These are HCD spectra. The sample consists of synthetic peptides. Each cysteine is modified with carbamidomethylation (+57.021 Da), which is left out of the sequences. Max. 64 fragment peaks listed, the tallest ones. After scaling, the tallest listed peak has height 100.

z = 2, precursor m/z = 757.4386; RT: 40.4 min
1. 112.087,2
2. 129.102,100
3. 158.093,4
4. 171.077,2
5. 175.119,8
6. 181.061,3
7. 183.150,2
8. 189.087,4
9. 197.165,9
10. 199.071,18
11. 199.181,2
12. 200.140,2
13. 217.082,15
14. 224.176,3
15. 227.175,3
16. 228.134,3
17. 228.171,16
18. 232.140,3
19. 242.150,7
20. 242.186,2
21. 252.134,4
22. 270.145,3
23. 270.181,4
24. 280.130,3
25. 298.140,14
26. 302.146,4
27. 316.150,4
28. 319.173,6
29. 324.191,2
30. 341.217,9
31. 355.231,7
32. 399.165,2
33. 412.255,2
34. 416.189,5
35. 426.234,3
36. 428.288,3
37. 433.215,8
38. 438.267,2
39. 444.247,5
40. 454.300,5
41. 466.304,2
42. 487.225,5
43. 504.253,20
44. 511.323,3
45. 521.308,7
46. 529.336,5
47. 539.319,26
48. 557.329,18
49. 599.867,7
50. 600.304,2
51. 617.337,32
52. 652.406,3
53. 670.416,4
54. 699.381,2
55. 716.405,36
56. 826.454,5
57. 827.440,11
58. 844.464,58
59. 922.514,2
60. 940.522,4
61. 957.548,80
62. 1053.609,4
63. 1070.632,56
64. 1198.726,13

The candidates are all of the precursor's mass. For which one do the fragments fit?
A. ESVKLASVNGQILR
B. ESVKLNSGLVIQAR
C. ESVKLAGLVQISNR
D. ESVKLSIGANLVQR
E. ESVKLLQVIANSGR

E fits best. Counting the matched b and y ions gives 10 for A, 9 for B, 11 for C, 9 for D and 17 for E.

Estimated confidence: 99%
Identified fragments: 112.087 = R-NH3 immonium, 158.093 = y1-NH3+, 175.119 = y1+, 189.087 = a2+, 199.071 = b2-H2O+, 199.181 = int. LL-CO, 200.140 = int. QV-CO, 217.082 = b2+, 227.175 = int. LL, 228.134 = int. QV, 228.171 = int. VK, 232.140 = y2+, 242.150 = int. LQ, 242.186 = int. KL, 298.140 = b3-H2O+, 302.146 = y3-NH3+, 316.150 = b3+, 319.173 = y3+, 341.217 = int. LQV, 355.231 = int. LLQ, 412.255 = int. QVIA, 416.189 = y4-NH3+, 426.234 = b4-H2O+, 428.288 = int. SVKL, 433.215 = y4+, 444.247 = b4+, 454.300 = int. LLQV, 487.225 = y5-NH3+, 504.253 = y5+, 529.336 = a5+, 539.319 = b5-H2O+, 557.329 = b5+, 599.867 = y11++, 600.304 = y6-NH3+, 617.337 = y6+, 652.406 = b6-H2O+, 670.416 = b6+, 699.381 = y7-NH3+, 716.405 = y7+, 826.454 = y8-H2O+, 827.440 = y8-NH3+, 844.464 = y8+, 940.522 = y9-NH3+, 957.548 = y9+, 1053.609 = y10-NH3+, 1070.632 = y10+, 1198.726 = y11+